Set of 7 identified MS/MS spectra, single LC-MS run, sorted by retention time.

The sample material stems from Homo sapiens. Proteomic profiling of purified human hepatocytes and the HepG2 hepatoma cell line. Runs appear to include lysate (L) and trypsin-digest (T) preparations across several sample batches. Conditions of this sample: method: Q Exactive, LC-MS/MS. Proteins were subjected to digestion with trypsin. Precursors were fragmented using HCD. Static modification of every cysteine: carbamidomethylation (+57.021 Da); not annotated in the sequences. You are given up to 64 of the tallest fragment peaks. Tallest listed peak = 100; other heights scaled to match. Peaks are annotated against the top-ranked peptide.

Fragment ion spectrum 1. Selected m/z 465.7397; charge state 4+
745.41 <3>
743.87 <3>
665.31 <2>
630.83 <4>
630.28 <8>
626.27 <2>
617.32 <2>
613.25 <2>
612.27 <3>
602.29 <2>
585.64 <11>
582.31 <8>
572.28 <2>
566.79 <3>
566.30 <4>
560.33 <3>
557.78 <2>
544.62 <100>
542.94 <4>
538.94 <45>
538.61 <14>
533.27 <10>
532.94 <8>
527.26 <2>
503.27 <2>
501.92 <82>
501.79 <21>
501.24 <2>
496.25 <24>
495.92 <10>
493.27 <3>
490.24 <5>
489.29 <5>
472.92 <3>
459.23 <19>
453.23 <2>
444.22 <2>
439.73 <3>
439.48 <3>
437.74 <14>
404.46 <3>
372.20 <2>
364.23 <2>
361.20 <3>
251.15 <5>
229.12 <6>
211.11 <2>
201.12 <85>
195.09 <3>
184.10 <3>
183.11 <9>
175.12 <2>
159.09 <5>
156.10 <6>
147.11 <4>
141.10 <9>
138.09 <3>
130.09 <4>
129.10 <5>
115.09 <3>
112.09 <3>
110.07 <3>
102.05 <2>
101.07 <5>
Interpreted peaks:
mz,ion
101.07,Imm-Q
102.05,Imm-E
112.09,Imm-R-NH3
129.10,y1-H2O
130.09,y1-NH3
147.11,y1
159.09,Imm-W
201.12,a2
211.11,b2-H2O
229.12,b2
372.20,QSR internal
472.92,y11+++
489.29,y3
493.27,y8-NH3++
501.24,QSRE internal
501.79,y8++
544.62,y13+++
560.33,y4
566.30,y9++
582.31,y14+++
630.83,y10++
743.87,y12-NH3++
745.41,y6
Rank 1: DLQSREETRNAAWRK - 0.90
Mass error: -5.4 ppm

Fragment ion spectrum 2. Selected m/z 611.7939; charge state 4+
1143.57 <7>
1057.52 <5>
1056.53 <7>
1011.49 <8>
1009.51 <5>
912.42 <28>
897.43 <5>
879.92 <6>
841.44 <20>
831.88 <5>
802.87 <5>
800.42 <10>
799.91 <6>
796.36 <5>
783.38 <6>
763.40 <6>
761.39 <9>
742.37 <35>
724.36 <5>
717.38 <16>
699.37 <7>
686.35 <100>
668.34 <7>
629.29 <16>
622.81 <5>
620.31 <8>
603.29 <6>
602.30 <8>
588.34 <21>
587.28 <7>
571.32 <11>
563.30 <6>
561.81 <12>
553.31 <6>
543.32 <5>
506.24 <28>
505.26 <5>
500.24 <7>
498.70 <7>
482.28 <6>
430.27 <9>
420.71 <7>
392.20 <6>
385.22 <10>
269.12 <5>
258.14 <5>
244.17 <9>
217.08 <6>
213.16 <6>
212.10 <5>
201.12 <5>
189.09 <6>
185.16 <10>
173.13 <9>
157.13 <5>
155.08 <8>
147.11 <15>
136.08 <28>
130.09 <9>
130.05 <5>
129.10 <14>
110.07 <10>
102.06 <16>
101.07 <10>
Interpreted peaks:
mz,ion
101.07,Imm-Q
102.06,a1
110.07,Imm-H
129.10,y1-H2O
130.09,y1-NH3
147.11,y1
155.08,PG internal
185.16,VL-CO internal
189.09,TS internal
212.10,PGG internal
213.16,VL internal
217.08,SE internal
269.12,b2-NH3
385.22,y3
420.71,b8++
482.28,b4-H2O
543.32,a5
553.31,b5-H2O
571.32,b5
622.81,y11++
629.29,y5
668.34,b6-H2O
686.35,b6
724.36,y6-H2O
742.37,y6
802.87,y15++
841.44,y7
879.92,y17++
897.43,b9
1056.53,y9
1143.57,y10
Rank 1: ERLTADPGGSSETSSQVLEN(+0.98)HTK - 0.99
Mass error: +0.1 ppm

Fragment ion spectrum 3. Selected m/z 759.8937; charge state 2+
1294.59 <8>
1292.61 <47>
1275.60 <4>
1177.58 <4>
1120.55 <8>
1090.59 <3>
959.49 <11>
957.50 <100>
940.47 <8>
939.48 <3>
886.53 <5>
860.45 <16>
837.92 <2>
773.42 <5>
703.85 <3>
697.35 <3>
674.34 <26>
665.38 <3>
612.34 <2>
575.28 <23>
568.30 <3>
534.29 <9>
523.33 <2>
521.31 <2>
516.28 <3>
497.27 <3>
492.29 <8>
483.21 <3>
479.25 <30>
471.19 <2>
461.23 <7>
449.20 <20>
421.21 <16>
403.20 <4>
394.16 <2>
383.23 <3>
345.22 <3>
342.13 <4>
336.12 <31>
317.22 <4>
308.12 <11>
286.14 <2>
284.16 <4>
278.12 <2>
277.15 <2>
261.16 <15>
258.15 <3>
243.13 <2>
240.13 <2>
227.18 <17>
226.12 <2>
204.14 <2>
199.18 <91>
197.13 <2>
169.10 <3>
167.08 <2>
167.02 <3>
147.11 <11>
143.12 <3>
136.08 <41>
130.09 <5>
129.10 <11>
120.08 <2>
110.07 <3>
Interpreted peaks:
mz,ion
129.10,y1-H2O
130.09,y1-NH3
136.08,Imm-Y
147.11,y1
199.18,a2
227.18,b2
261.16,y2
284.16,PSV internal
286.14,IN(+0.98)G internal
336.12,N(+0.98)GY internal
383.23,PSVV internal
449.20,IN(+0.98)GY internal
461.23,y4
479.25,y9++
497.27,PSVVN internal
568.30,PSVVNA internal
575.28,y5
674.34,y6
773.42,y7
860.45,y8
939.48,y9-H2O
940.47,y9-NH3
957.50,y9
1120.55,y10
1177.58,y11
1275.60,y12-NH3
1292.61,y12
Rank 1: LIN(+0.98)GYPSVVNAENK - 0.99
Mass error: +0.2 ppm

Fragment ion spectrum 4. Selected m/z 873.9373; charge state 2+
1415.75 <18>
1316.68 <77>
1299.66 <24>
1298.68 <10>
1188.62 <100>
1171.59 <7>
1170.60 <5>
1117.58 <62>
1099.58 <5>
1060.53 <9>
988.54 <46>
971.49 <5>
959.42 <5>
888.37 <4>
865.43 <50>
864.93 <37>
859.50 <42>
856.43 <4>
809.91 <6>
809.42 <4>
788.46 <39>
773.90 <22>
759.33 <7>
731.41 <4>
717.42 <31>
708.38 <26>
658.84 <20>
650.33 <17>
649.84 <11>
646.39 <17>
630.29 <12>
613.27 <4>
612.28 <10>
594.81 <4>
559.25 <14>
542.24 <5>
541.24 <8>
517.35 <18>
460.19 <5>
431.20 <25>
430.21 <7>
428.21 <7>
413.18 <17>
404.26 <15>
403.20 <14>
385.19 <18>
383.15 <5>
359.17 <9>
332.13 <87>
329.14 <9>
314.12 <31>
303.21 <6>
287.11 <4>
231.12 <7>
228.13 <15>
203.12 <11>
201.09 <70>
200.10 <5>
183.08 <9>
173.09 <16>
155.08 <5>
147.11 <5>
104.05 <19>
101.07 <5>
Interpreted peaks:
mz,ion
101.07,Imm-Q
104.05,Imm-M
147.11,y1
173.09,a2
183.08,b2-H2O
200.10,QA internal
201.09,b2
203.12,MV-CO internal
228.13,VQ internal
231.12,MV internal
303.21,y2
314.12,b3-H2O
329.14,QAE internal
332.13,b3
359.17,MVQ internal
403.20,a4
404.26,y3
413.18,b4-H2O
428.21,VQAE internal
430.21,AMVQ internal
431.20,b4
517.35,y4
541.24,b5-H2O
559.25,b5
594.81,y11++
612.28,b6-H2O
630.29,b6
646.39,y5
649.84,y12-H2O++
650.33,y12-NH3++
658.84,y12++
708.38,y13++
717.42,y6
759.33,b7
773.90,y14++
788.46,y7
809.42,y15++
809.91,y15++ isotope
859.50,y8
864.93,parent-H2O++
865.43,parent-NH3++
888.37,b8
959.42,b9
988.54,y9
1099.58,y10-H2O
1117.58,y10
1171.59,y11-NH3
1188.62,y11
1298.68,y12-H2O
1299.66,y12-NH3
1316.68,y12
1415.75,y13
Rank 1: EAMVQAEEAAAEITRK - 0.99
Mass error: -1.0 ppm

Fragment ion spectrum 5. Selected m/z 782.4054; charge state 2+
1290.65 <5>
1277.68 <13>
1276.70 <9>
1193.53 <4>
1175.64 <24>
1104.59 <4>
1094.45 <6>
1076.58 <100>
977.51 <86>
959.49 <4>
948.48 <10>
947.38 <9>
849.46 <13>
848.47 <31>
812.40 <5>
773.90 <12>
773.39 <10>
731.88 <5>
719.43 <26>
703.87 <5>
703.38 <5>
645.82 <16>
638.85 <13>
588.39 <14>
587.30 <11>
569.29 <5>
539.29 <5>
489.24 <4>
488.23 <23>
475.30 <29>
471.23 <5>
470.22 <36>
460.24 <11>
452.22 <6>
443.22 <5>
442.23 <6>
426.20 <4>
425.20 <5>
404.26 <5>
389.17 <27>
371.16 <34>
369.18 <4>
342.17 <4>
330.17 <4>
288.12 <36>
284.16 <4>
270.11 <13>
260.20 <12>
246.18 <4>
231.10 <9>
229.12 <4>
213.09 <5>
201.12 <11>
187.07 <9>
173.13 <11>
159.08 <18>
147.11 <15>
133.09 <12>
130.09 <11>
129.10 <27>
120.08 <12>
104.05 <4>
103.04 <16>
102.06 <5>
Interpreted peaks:
mz,ion
102.06,Imm-E
104.05,Imm-M
129.10,y1-H2O
130.09,y1-NH3
147.11,y1
159.08,b2
173.13,TV-CO internal
187.07,GE internal
201.12,TV internal
213.09,ET-H2O internal
229.12,VE internal
231.10,ET internal
270.11,b3-H2O
288.12,b3
330.17,ETV internal
371.16,b4-H2O
389.17,b4
404.26,y3
460.24,a5
470.22,b5-H2O
475.30,y4
488.23,b5
569.29,b6-H2O
587.30,b6
588.39,y5
638.85,y11++
703.38,y12++
719.43,y6
731.88,y13++
773.39,parent-H2O++
773.90,parent-NH3++
848.47,y7
959.49,y8-H2O
977.51,y8
1076.58,y9
1175.64,y10
1276.70,y11
Rank 1: TGETVVEEMIATRK - 0.99
Mass error: -0.7 ppm

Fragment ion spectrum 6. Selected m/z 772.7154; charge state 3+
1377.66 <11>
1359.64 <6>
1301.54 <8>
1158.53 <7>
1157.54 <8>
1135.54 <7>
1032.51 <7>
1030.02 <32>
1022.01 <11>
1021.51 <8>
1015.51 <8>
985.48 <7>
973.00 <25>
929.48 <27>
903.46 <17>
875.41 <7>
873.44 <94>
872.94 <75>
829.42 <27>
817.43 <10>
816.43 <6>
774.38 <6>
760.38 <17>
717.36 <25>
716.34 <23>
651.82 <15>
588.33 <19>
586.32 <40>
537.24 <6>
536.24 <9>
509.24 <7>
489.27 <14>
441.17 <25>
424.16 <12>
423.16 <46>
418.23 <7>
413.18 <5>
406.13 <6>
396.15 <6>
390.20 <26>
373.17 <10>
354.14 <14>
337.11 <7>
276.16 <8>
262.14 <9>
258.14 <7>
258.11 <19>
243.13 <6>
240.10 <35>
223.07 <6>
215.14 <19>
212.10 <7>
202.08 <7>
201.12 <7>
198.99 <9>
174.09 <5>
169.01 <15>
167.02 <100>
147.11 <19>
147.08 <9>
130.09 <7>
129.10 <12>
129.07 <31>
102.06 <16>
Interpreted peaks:
mz,ion
102.06,a1
129.10,y1-H2O
130.09,y1-NH3
147.11,y1
174.09,NS-CO internal
201.12,SL internal
202.08,NS internal
215.14,LE-CO internal
240.10,b2-H2O
243.13,LE internal
258.11,b2
258.14,y2-H2O
276.16,y2
354.14,b3-H2O
373.17,y3-NH3
390.20,y3
441.17,b4-H2O
489.27,y4
588.33,y5
651.82,y12++
716.34,y13++
760.38,y7
829.42,y15++
872.94,y16++
873.44,y16++ isotope
875.41,y8
929.48,y17++
973.00,y18++
1021.51,y19-NH3++
1022.01,y19-NH3++ isotope
1030.02,y19++
Rank 1: EQNSLSLLEAREADGDVVNEK - 0.99
Mass error: +0.1 ppm

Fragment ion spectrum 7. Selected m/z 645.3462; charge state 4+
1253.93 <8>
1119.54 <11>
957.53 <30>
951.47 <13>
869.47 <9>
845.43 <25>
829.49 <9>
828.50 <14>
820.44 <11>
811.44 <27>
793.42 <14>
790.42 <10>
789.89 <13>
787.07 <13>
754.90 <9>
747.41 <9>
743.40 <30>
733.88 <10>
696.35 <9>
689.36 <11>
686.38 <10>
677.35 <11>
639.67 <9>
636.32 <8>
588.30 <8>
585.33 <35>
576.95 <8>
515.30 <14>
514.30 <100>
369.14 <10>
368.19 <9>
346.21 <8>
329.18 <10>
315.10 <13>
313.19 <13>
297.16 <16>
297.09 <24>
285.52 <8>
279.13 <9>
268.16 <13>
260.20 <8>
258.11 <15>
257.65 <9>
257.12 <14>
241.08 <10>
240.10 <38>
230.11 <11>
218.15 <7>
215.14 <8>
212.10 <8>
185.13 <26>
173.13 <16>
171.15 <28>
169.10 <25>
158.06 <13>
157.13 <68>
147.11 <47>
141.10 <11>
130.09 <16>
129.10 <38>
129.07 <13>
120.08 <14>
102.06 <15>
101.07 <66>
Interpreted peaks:
mz,ion
101.07,Imm-Q
102.06,Imm-E
129.10,y1-H2O
130.09,y1-NH3
147.11,y1
157.13,a2
185.13,b2
212.10,GTA-H2O internal
218.15,y2
230.11,GTA internal
257.65,y5++
297.16,PAQ internal
313.19,b3
329.18,y3-NH3
346.21,y3
368.19,APAQ internal
514.30,y5
585.33,y6
677.35,b11++
686.38,y7
733.88,b12++
743.40,y8
790.42,b13++
811.44,y15-NH3++
Rank 1: ALQQEQEIEQRLLQQGTAPAQAK - 0.99
Mass error: +1.8 ppm